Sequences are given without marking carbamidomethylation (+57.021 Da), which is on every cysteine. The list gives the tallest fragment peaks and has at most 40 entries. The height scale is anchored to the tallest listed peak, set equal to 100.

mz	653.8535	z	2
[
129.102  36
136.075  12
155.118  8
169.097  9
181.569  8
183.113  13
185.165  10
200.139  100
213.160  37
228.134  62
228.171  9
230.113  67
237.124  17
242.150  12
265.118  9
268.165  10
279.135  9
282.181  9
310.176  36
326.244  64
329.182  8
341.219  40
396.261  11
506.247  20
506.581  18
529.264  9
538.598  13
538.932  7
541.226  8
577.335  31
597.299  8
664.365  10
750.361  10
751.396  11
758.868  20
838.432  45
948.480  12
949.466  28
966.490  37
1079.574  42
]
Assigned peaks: 310.176 is y2, 577.335 is y5, 664.365 is y6, 751.396 is y7, 838.432 is y8, 966.490 is y9, 1079.574 is y10, 228.134 is b2, 341.219 is b3, 948.480 is y9-18, 949.466 is y9-17, 200.139 is a2, 169.097 is internal PA, 228.171 is internal VK, 242.150 is internal LQ, 268.165 is internal PAV, 329.182 is internal LQS, 396.261 is internal PAVK, 136.075 is immonium Y
Leading candidate: NLLQSSSPAVKY (very high, 99%)
Molecular formula: C58H95N15O19
Calculated mass: 1305.6929 Da
Precursor error: -0.3 ppm
Intensity explained: 57%
Protein: Coatomer subunit beta (COPB1, P53618)
Position in protein: 251-262
Species: Homo sapiens
Residues the ladder does not order: N1-L2, P8-V10, K11-Y12

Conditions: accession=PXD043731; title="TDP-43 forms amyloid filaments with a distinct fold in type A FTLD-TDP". The analysed material came from Homo sapiens. The proteins had been digested by chymotrypsin. MS2 spectra: HCD, acquired on Orbitrap Eclipse.